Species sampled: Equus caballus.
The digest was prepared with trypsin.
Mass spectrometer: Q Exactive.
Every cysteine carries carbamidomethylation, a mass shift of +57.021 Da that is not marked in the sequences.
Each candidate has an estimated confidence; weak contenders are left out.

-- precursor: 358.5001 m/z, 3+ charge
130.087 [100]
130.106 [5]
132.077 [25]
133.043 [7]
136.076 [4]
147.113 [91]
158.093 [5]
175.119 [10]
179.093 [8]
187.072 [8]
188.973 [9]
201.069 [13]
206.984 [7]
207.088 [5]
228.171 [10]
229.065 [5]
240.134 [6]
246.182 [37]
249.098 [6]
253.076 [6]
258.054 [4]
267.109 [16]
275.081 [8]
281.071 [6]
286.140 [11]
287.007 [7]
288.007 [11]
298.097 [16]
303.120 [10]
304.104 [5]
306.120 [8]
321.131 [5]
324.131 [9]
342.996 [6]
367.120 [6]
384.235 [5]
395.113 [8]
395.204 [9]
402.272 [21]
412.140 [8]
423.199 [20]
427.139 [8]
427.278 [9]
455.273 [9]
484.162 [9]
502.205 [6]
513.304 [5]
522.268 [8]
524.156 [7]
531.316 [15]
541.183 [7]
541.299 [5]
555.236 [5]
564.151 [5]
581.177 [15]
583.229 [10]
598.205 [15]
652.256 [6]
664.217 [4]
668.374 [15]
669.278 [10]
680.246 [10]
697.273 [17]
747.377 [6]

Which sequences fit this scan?
* MNCHEGVVK - 0.99

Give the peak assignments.
mz,ion
147.113,y1
246.182,y2
402.272,y4
531.316,y5
668.374,y6
130.087,y1-NH3
228.171,y2-H2O
513.304,y5-H2O
229.065,b2-NH3
286.140,internal EGV
306.120,internal HEG-H2O
324.131,internal HEG
412.140,internal NCH
423.199,internal HEGV
427.139,internal CHE
484.162,internal CHEG
541.183,internal NCHE
133.043,imm(C(cam))

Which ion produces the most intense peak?
It is y1-NH3 at m/z 130.087: the last residue (K), charge 1+ after loss of ammonia.